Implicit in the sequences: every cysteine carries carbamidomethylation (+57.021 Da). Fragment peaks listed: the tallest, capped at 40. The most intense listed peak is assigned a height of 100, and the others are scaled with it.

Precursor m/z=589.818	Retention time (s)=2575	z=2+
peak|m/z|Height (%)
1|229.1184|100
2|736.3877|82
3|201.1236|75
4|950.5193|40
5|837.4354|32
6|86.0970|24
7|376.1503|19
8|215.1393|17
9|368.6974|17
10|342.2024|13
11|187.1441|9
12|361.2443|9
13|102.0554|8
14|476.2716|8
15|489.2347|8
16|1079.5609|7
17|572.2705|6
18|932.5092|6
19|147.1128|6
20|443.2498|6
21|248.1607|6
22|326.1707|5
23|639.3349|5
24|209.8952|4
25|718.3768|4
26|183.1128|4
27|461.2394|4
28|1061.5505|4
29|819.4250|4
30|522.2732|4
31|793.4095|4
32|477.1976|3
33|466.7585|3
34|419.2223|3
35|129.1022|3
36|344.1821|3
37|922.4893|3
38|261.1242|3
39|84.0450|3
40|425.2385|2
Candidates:
#1 VELTPYDLTK	0.99
Mods: none
Elemental formula: C54H87N11O18
Monoisotopic mass: 1177.6231 Da
Intensity explained: 95%
From protein: Translation initiation factor IF-1 (infA, P73301)
Location: 55-64
Protein's organism: Synechocystis sp.
Order not shown by the fragments: none
Marked peaks: b2 229.1184, y6 736.3877, a2 201.1236, y8 950.5193, y7 837.4354, imm L/I 86.0970, internal PYD 376.1503, internal LT 215.1393, y6^2 368.6974, b3 342.2024, internal LT-28 187.1441, y3 361.2443, imm E 102.0554, y4 476.2716, internal PYDL 489.2347, y9 1079.5609, y8-18 932.5092, y1 147.1128, b4 443.2498, y2 248.1607, internal ELT-18 326.1707, y5 639.3349, y6-18 718.3768, y9-18 1061.5505, y7-18 819.4250, internal TPYD 477.1976, y8-18^2 466.7585, y7^2 419.2223, y1-18 129.1022, internal ELT 344.1821, internal PY 261.1242, imm E-18 84.0450, b4-18 425.2385

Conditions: Derived from Synechocystis sp. PCC 6803 substr. GT-I. Sample details: strain: PCC 6803 substrain GT-I; material: cells; medium: BG-11; setting: turbidostat photobioreactor, artificial day-night light regime, 7% CO2. The proteins underwent trypsin digestion. Instrument = Q Exactive HF; fragmentation = HCD.